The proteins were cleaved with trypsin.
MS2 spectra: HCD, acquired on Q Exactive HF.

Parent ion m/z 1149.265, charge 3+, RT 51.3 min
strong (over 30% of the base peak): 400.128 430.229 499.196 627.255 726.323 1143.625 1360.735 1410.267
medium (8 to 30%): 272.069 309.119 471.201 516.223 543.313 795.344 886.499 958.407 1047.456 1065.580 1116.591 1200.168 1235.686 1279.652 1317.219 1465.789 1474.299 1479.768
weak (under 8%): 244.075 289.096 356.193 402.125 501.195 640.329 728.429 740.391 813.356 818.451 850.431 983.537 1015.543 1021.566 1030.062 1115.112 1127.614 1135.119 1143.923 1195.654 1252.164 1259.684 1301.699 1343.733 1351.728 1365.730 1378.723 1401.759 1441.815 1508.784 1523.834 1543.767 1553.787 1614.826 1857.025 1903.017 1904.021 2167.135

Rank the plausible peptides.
{"[Gln->pyro-Glu]-QC[Carbamidomethyl]QVQVSYAIGVARPINVTVYTEGTGKIPDAK": "99%"}

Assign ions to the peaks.
a2 at 244.075, b2 at 272.069, C[Carbamidomethyl]Q internal at 289.096, QVQ internal at 356.193, b3 at 400.128, y4 at 430.229, a4 at 471.201, b4 at 499.196, C[Carbamidomethyl]QVQ internal at 516.223, y5 at 543.313, b5 at 627.255, y12(2+) at 640.329, b6 at 726.323, y7 at 728.429, y14(2+) at 740.391, b7-18 at 795.344, b7 at 813.356, y9 at 886.499, b8-18 at 958.407, y10 at 1015.543, y19(2+) at 1030.062, b9 at 1047.456, y20(2+) at 1065.580, y21(2+) at 1115.112, y11 at 1116.591, y22-17(2+) at 1135.119, y22(2+) at 1143.625, y23(2+) at 1200.168, y24(2+) at 1235.686, y12 at 1279.652, y25(2+) at 1317.219, y26-18(2+) at 1351.728, y26(2+) at 1360.735, y13 at 1378.723, y27-17(2+) at 1401.759, y27(2+) at 1410.267, y28-17(2+) at 1465.789, y28(2+) at 1474.299, y14 at 1479.768, b28(2+) at 1508.784, y29(2+) at 1523.834, b14 at 1543.767, b30(2+) at 1614.826, y18 at 1903.017, y18 13C at 1904.021, b20 at 2167.135

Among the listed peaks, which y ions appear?
y4, y5, y7, y9, y10, y11, y12, y13, y14, y18, y19, y20, y21, y22, y23, y24, y25, y26, y27, y28 and y29.